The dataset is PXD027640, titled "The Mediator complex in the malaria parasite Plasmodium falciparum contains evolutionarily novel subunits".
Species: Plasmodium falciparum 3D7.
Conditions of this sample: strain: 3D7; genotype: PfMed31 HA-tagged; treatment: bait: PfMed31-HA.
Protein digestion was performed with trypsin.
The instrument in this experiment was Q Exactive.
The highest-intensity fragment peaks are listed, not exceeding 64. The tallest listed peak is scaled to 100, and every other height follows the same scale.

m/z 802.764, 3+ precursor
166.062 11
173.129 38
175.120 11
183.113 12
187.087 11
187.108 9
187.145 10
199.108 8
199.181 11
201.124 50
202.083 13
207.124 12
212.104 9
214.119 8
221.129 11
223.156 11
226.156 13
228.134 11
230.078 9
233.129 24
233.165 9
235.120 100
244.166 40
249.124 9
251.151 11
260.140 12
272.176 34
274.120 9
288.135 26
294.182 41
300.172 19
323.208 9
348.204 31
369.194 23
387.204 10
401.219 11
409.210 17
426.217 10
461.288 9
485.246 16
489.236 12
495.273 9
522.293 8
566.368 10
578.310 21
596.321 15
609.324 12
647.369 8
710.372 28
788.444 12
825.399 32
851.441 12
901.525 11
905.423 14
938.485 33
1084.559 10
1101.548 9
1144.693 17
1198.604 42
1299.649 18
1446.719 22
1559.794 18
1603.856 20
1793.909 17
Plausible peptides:
1) VTWIIPHIFTPYLDTSIDFK (confidence 99%)
Chemical formula: C118H172N24O30
Theoretical neutral mass: 2405.2671 Da
Backbone bonds with an ion: 15 of 19
Organism: Plasmodium falciparum
Measured neutral mass: 2405.270 Da
Stretches of unproven order: V1-T2, P6-H7, F19-K20
Ions assigned:
173.129 → a2
183.113 → b2-H2O
201.124 → b2
294.182 → y2
348.204 → internal-IPH
369.194 → b3-H2O
387.204 → b3
401.219 → internal-TWI
409.210 → y3
461.288 → internal-IIPH
489.236 → internal-PYLD
495.273 → internal-PHIF
522.293 → y4
596.321 → internal-PHIFT
609.324 → y5
710.372 → y6
825.399 → y7
938.485 → y8
1101.548 → y9
1198.604 → y10
1299.649 → y11
1446.719 → y12
1559.794 → y13
1793.909 → y15